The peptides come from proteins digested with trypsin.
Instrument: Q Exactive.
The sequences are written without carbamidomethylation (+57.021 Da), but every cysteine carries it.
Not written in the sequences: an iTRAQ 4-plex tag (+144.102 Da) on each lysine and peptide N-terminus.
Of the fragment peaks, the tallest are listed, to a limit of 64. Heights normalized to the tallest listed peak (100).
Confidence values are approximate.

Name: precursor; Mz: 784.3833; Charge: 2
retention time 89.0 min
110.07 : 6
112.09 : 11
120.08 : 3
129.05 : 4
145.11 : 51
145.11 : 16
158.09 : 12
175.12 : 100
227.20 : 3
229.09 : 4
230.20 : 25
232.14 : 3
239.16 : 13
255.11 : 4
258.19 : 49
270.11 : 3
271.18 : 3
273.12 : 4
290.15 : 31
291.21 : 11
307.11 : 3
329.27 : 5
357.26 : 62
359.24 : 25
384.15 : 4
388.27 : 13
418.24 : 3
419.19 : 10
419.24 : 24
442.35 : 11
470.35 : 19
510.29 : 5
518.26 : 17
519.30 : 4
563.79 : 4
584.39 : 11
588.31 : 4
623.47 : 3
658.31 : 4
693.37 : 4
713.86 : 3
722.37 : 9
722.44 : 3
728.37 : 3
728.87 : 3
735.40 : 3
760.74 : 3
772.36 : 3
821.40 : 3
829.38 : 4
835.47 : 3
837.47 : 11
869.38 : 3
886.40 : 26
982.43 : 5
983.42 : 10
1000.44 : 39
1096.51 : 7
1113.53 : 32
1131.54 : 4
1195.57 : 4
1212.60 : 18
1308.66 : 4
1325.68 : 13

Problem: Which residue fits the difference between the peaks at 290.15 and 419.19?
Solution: The interval measures 129.04 and matches glutamate (E), residue mass 129.04.

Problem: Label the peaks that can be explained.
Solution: y1 175.12; y2 290.15; y3 419.19; y4 518.26; b1 258.19; b2 357.26; b3 470.35; b4 584.39; y1-NH3 158.09; y2-NH3 273.12; y6-H3PO4 658.31; y7-H3PO4 772.36; y8-H3PO4 829.38; y9-H3PO4 886.40; y10-H3PO4 1000.44; y11-H3PO4 1113.53; y12-H3PO4 1212.60; a1 230.20; a2 329.27; a3 442.35; p-H3PO4^2 735.40; internal NGG 229.09; R-NH3 immonium 112.09; intact tag 145.11

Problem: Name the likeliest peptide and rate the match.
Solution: LVINGGNGT[Phospho]VEDR (0.99)

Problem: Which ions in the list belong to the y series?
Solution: y1, y2, y3 and y4.

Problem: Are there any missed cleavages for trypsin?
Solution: None.

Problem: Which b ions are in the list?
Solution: b1, b2, b3 and b4.

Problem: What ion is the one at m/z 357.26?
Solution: You are looking at b2 at m/z 357.26, which corresponds to the first 2 residues (LV), charge 1+.